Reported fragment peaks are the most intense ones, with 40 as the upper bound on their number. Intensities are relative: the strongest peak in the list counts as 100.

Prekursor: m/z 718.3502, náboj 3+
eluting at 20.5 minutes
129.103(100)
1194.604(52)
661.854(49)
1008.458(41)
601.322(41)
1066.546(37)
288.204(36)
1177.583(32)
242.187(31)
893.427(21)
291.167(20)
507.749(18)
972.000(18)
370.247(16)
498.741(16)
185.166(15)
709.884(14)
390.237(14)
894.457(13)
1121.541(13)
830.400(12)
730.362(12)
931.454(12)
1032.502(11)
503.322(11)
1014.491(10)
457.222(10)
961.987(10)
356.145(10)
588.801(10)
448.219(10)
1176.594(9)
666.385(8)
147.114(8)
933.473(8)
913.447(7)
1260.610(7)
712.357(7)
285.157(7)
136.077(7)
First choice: LGRSEEGTTTLDYEPEEVK (confidence 90%)
Molecular formula: C91H145N23O37
Theoretical neutral mass: 2152.0172 Da
Explained intensity: 43%
Cleavages seen: 8 of 18
From protein: Elongation factor G (DVU_0881, Q72DP8)
Residues: 38-56
Neutral mass: 2152.029 Da
Assigned peaks: y1-H2O (129.103) | imm(Y) (136.077) | y1 (147.114) | internal-EPE (356.145) | b9-H2O++ (457.222) | b10-H2O++ (507.749) | y5 (601.322) | y6 (730.362) | b8 (830.400) | y7 (893.427) | b9-H2O (913.447) | b9 (931.454) | y8 (1008.458) | b10-H2O (1014.491) | b10 (1032.502) | y9 (1121.541) | b12 (1260.610)
Apparently also in the isolation window: IKQGDDLYLVGSK (2+, m/z 718.40): b2 (242.187) | y3 (291.167) | b3 (370.247) | y4 (390.237) | y5 (503.322) | y6 (666.385) | b8 (933.473) | y10 (1066.546) | y11 (1194.604)

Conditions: The study's record names Nitratidesulfovibrio vulgaris str. Hildenborough and Methanococcus maripaludis S2. Experimental condition: material: whole cells; medium: CCMA medium, anaerobic, 37 °C; time: stationary phase. Enzyme used for proteolysis: trypsin. Acquisition details: instrument Orbitrap Exploris 480, fragmentation HCD.